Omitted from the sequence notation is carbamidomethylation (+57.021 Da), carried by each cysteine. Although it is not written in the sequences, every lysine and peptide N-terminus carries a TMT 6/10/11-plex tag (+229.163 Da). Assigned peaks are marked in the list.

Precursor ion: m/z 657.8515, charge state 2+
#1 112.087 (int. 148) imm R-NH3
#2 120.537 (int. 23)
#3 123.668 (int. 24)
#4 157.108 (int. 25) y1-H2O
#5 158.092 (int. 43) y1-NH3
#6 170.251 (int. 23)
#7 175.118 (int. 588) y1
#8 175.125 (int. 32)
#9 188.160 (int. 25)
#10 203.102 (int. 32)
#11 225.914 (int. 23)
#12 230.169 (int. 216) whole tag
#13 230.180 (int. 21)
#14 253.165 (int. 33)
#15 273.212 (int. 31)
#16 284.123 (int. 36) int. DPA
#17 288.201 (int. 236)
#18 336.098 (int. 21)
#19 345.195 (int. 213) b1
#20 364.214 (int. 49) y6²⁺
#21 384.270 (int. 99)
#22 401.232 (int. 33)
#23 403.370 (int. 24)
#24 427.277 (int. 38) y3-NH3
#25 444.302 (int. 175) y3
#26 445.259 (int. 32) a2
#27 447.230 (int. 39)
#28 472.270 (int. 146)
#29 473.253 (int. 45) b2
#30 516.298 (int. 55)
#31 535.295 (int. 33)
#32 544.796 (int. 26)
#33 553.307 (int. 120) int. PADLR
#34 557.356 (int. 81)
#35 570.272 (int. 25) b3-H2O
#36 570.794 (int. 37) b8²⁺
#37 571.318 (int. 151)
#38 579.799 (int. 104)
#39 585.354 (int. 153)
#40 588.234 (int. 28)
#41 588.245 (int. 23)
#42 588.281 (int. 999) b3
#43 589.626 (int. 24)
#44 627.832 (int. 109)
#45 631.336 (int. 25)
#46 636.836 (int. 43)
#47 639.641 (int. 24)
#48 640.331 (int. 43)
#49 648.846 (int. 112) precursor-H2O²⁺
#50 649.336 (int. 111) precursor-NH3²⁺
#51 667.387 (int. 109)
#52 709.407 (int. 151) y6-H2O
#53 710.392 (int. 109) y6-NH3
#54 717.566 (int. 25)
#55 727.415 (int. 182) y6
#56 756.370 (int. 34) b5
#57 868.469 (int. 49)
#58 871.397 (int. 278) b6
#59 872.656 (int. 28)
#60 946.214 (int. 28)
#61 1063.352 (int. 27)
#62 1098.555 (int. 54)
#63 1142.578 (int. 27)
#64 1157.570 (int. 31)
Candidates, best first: {"DQDPADLRR": "95%"}
Modifications: only the fixed ones
Elemental formula: C51[13C]4H92N17[15N]O19
Calculated monoisotopic mass: 1313.6891 Da
Error: -0.5 ppm
Cleavages seen: 6 of 8
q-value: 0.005
Species: Chlamydomonas reinhardtii

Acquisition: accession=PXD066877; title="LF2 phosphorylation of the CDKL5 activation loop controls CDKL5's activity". Organism: Chlamydomonas reinhardtii. The peptides result from digestion with trypsin. How were the ions fragmented? By HCD.